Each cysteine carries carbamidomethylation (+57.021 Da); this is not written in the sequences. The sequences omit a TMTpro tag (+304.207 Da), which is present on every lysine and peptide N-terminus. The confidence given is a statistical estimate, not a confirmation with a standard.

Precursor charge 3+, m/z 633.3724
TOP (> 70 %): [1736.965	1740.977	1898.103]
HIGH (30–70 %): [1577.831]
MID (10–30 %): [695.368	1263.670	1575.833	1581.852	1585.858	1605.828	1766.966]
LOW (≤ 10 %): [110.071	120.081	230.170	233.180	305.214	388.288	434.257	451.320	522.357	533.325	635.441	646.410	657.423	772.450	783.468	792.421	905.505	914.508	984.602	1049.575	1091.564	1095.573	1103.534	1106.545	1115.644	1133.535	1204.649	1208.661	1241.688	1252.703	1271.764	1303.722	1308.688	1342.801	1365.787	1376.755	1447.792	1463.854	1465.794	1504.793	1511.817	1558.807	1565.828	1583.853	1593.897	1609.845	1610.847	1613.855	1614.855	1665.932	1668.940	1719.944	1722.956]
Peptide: EVLHMLVDLAK + a sodium ion in place of a proton (+21.982 Da) (site open) (about even, 40%)
Observed mass: 1897.095 Da
Peak assignments: 1898.103: precursor, 1263.670: b8, 635.441: y3, 646.410: b3, 1115.644: y7, 783.468: b4, 451.320: y1, 110.071: Imm-H, 434.257: b1, 1252.703: y8, 1365.787: y9, 533.325: b2, 984.602: y6, 305.214: whole tag, 1447.792: b10, 522.357: y2, 772.450: y4, 914.508: b5, 1376.755: b9

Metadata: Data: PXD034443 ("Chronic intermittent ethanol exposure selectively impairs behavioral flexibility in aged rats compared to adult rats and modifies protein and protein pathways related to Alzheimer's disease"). Sample from Rattus norvegicus. The sample: material: hippocampus; time: aged (70 weeks old at start); tmt mix: ethanol gavage and water gavage rats; fraction: 15. The peptides come from proteins digested with trypsin. Measurements were performed with Q Exactive HF as the instrument.